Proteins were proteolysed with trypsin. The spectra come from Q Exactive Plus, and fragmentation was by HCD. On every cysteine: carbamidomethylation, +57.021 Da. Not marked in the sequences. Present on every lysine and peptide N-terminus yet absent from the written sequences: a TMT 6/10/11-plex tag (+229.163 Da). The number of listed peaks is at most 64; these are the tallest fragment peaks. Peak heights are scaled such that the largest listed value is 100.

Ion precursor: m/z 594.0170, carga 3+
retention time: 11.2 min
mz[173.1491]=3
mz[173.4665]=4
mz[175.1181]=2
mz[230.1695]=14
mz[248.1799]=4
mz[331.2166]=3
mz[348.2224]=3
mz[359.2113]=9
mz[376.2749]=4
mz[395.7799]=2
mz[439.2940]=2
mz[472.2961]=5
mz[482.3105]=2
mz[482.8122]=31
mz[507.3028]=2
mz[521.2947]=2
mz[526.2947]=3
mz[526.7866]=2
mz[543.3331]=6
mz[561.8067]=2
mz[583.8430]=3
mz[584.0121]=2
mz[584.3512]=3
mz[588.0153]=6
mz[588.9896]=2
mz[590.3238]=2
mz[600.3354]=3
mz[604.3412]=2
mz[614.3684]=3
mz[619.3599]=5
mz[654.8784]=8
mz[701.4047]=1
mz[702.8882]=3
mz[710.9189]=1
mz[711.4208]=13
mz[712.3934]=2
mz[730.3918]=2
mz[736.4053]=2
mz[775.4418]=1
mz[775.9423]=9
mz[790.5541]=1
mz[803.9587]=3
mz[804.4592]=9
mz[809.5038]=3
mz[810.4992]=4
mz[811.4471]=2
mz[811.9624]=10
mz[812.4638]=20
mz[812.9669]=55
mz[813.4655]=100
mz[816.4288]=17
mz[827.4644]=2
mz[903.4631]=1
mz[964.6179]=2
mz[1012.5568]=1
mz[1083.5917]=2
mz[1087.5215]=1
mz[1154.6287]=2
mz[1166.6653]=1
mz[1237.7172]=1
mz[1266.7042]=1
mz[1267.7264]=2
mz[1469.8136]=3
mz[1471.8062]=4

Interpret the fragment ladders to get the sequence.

Precursor m/z = 594.0170, charge = 3+, neutral mass = 1779.029 Da.

Reading the y ions from the C-terminus, with water plus a proton (19.018) as the start:
y1 376.2749: +357.2571 = K(+229.16)
y3 790.5541: +414.2792 = a gap that could be G + K(+229.16)
y5 964.6179: +174.0638 = a gap consistent with S + S
y7 1166.6653: +202.0474 = a gap that could be D + S
y8 1237.7172: +71.0519 = A
Last y ion to MH+: 542.32 = a gap (residues unknown)

Starting from a proton (1.007), the b series reads from the N-terminus:
b1 359.2113: +358.2040 = E with the terminal +229.16
b2 472.2961: +113.0848 = L/I
b3 543.3331: +71.0370 = A
b4 614.3684: +71.0353 = A
b5 701.4047: +87.0363 = S
b6 816.4288: +115.0241 = D
b7 903.4631: +87.0343 = S

Across the two ladders, b 903.4631 to the complement of y 790.5541: 87.03 = S

So far the sequence reads ELAASDSS[414.2792 Da]K, with masses in place of the unread parts. Each L may be isoleucine.

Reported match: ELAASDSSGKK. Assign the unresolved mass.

414.2792: GK(+229.16), 414.279 by calculation
Calculated mass 1779.035 Da; observed 1779.029 Da.

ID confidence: 99%
Assigned peaks: y_5^2 = 482.8122, b_6 = 816.4288, intact tag = 230.1695, y_10^2 = 711.4208, b_1 = 359.2113, y_9^2 = 654.8784, precursor-H2O^3 = 588.0153, b_3 = 543.3331, b_2 = 472.2961, y_8^2 = 619.3599, y_1 = 376.2749, b_4 = 614.3684, a_1 = 331.2166, b_10^2 = 702.8882, y_7^2 = 583.8430, y_3^2 = 395.7799, y_5 = 964.6179, y_4^2 = 439.2940, y_7 = 1166.6653, b_5 = 701.4047, b_7 = 903.4631, y_8 = 1237.7172, y_3 = 790.5541